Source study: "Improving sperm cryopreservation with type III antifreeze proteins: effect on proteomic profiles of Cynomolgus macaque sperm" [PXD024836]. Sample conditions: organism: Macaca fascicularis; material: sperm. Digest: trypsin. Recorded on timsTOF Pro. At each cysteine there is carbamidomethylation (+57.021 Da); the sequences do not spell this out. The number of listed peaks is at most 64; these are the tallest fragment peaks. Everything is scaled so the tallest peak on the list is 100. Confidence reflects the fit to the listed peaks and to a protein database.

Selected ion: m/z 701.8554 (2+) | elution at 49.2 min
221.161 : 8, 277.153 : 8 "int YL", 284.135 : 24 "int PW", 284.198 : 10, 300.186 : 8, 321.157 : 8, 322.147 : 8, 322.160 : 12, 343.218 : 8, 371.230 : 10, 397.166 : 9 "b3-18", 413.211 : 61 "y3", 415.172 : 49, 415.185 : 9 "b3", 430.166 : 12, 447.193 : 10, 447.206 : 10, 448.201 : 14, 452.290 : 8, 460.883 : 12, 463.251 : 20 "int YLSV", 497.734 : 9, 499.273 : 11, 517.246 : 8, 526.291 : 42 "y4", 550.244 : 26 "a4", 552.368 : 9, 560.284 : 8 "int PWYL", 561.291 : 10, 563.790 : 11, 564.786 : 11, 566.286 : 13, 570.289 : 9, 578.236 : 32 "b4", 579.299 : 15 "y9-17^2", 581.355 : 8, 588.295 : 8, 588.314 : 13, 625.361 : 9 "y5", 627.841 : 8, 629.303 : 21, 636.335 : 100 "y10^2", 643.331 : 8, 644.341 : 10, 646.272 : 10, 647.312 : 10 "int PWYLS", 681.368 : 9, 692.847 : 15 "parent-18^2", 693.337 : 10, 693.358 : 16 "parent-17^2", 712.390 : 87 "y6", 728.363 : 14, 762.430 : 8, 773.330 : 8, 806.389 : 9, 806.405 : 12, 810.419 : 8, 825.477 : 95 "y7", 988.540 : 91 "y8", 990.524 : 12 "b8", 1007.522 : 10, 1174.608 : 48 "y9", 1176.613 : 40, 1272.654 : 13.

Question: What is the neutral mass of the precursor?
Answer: Take the m/z, subtract 1.00728, multiply what remains by 2, and you get 1401.696 Da.

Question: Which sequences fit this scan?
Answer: MPWYLSVIHEK, 99%

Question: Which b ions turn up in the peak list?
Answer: b3, b4 and b8.